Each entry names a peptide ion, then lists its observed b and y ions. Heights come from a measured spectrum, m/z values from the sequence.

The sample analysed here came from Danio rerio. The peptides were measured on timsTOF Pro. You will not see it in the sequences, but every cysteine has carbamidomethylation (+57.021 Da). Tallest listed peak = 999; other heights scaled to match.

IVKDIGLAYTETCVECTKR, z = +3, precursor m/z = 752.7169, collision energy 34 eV
347.171	846	y5 2+
370.239	694	b7 2+
396.705	597	y6 2+
404.262	500	y3
405.758	153	b8 2+
456.282	347	b4
527.244	347	y8 2+
537.813	430	b10 2+
564.292	513	y4
569.366	833	b5
602.335	763	b11 2+
626.387	375	b6
642.290	999	y10 2+
693.335	430	y5
739.471	513	b7
759.340	291	y12 2+
792.403	486	y6
810.508	736	b8
815.882	597	y13 2+
844.393	597	y14 2+
900.935	666	y15 2+
952.434	361	y7
958.448	319	y16 2+
973.572	180	b9
1022.496	513	y17 2+
1053.482	139	y8

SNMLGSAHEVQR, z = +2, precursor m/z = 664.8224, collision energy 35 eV
202.082	136	b2
303.178	138	y2
333.123	480	b3
402.246	129	y3
446.207	91	b4
503.228	93	b5
531.289	199	y4
590.260	57	b6
661.297	109	b7
668.347	505	y5
739.385	120	y6
798.356	93	b8
826.417	152	y7
883.438	999	y8
927.399	86	b9
996.522	204	y9
1026.467	86	b10
1127.563	27	y10

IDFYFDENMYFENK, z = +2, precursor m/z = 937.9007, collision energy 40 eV
229.118	322	b2
376.187	999	b3
390.198	68	y3
537.267	308	y4
539.250	164	b4
686.318	356	b5
700.330	568	y5
801.345	294	b6
831.371	308	y6
930.388	75	b7
945.413	520	y7
1074.456	308	y8
1189.483	144	y9
1336.551	185	y10
1338.535	123	b10
1499.615	274	y11

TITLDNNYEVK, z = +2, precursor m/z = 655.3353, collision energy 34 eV
215.139	818	b2
246.181	999	y2
316.187	806	b3
375.224	579	y3
429.271	227	b4
538.287	726	y4
544.298	284	b5
652.330	375	y5
658.341	125	b6
766.373	522	y6
881.400	204	y7
935.447	534	b8
994.484	102	y8
1095.532	659	y9

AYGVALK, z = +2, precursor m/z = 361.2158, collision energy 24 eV
260.197	267	y2
292.129	142	b3
331.234	57	y3
391.198	85	b4
430.302	204	y4
487.324	999	y5
650.387	755	y6

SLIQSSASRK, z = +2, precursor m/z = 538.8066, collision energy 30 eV
201.123	99	b2
303.214	114	y2
314.207	88	b3
390.246	46	y3
442.266	171	b4
461.283	252	y4
529.298	145	b5
548.315	110	y5
616.330	28	b6
635.347	508	y6
687.367	79	b7
763.406	999	y7
774.399	39	b8
876.490	55	y8
930.500	140	b9

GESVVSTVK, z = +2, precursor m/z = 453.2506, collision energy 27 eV
246.181	145	y2
274.103	100	b3
347.229	458	y3
434.261	352	y4
533.329	815	y5
559.272	156	b6
632.398	285	y6
719.430	999	y7
759.388	140	b8

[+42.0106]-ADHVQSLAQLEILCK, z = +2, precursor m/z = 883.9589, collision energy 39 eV
307.143	616	y2
366.141	561	b3
420.228	643	y3
465.209	890	b4
533.312	671	y4
593.268	123	b5
662.354	438	y5
680.300	780	b6
775.438	329	y6
793.384	999	b7
864.421	493	b8
974.534	260	y8
992.480	506	b9

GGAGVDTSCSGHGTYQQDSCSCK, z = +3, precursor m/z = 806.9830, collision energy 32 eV
243.109	297	b4
342.177	823	b5
394.175	526	y3
457.204	338	b6
554.206	405	y4
558.252	149	b7
641.238	554	y5
704.283	122	b15 2+
756.265	364	y6
807.817	162	y14 2+
884.324	149	y7
887.833	702	y15 2+
892.346	135	b10
931.349	580	y16 2+
981.872	959	y17 2+
1012.382	432	y8
1039.386	999	y18 2+
1088.920	243	y19 2+
1117.431	405	y20 2+